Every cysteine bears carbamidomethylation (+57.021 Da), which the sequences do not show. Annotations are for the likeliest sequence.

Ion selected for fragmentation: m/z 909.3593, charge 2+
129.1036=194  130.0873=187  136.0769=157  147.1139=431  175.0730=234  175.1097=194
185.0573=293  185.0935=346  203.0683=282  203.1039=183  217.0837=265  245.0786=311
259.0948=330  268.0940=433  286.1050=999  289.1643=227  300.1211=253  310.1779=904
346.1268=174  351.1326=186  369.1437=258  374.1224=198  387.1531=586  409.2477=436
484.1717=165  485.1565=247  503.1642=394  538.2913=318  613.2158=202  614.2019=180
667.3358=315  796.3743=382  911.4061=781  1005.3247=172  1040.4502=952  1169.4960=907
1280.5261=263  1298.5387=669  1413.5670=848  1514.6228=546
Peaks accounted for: {"286.1050": "b3-H2O", "1040.4502": "y8", "1169.4960": "y9", "310.1779": "y2", "1413.5670": "y11", "911.4061": "y7", "1298.5387": "y10", "387.1531": "b4-H2O", "1514.6228": "y12", "409.2477": "y3", "147.1139": "y1", "503.1642": "internal DEEE", "796.3743": "y6", "185.0935": "internal TT-H2O", "259.0948": "internal EE", "538.2913": "y4", "667.3358": "y5", "245.0786": "internal DE", "185.0573": "b2-H2O", "203.0683": "b2", "217.0837": "internal TD", "1280.5261": "y10-H2O", "175.0730": "a2", "374.1224": "internal DEE", "129.1036": "y1-H2O", "175.1097": "internal TT-CO", "130.0873": "y1-NH3", "203.1039": "internal TT", "346.1268": "internal TDE", "136.0769": "immonium Y"}
Ranked matches:
- DSTTDEEEDEEEVYK	0.99
Monoisotopic mass: 1816.7010 Da; Matched intensity: 85%; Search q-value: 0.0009; Observed mass: 1816.704 Da; Stretches of unproven order: D1-S2

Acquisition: The digesting enzyme was trypsin. The spectra come from Orbitrap Exploris 480, and fragmentation was by HCD.